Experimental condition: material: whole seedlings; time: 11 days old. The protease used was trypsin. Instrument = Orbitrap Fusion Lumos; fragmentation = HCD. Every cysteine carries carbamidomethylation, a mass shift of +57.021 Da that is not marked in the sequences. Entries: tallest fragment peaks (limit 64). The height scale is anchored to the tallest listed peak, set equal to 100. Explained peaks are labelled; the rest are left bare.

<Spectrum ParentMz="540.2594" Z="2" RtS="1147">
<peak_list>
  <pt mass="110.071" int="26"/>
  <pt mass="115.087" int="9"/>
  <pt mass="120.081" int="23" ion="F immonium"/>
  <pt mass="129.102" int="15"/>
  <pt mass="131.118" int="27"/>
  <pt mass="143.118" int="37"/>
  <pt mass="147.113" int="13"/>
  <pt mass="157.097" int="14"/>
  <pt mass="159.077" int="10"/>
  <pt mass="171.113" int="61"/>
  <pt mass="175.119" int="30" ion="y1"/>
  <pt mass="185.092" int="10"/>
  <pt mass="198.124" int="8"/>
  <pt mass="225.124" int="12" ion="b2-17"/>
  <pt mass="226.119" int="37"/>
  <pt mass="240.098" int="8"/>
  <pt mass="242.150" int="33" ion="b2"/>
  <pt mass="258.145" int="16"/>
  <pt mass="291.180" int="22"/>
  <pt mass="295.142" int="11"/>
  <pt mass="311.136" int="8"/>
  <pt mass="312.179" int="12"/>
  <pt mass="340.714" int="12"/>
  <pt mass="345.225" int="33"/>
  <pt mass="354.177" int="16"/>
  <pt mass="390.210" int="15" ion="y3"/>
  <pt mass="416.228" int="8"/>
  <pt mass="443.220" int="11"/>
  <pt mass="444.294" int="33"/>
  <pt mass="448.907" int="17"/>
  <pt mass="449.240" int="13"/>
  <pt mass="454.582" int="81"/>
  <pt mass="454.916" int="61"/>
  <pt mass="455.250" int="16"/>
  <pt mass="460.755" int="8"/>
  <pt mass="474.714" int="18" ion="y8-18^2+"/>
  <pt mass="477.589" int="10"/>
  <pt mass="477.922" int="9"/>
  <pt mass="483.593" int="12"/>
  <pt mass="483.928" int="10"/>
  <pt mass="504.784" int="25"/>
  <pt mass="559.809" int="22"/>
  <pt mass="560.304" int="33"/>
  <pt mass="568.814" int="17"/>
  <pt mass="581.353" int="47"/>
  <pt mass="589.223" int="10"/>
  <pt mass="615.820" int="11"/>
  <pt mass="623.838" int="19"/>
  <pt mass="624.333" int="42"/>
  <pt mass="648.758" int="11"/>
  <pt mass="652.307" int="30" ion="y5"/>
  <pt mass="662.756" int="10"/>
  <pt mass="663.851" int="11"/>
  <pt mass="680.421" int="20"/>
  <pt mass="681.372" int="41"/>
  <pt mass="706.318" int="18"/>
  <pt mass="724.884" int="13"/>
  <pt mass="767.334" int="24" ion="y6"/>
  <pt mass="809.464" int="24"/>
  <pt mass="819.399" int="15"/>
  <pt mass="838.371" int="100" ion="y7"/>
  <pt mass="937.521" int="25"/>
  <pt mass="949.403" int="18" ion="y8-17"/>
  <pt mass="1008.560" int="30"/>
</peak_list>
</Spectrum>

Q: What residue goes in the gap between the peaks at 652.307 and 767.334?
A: The observed gap, 115.027, agrees with the residue mass of aspartate (D), 115.027.

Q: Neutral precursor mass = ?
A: Evaluating 2 × (m/z − 1.00728) gives 1078.504 Da.

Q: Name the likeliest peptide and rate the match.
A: LQADFDNTR
Match probability: 99%
Close rivals: none found
Probable co-eluting peptide: VASPQQAQEVHVAVR (3+, m/z 540.29): b2 171.113, b3 258.145, y3 345.225, y4 444.294, y5 581.353, y6 680.421, y7 809.464, y8 937.521, y9 1008.560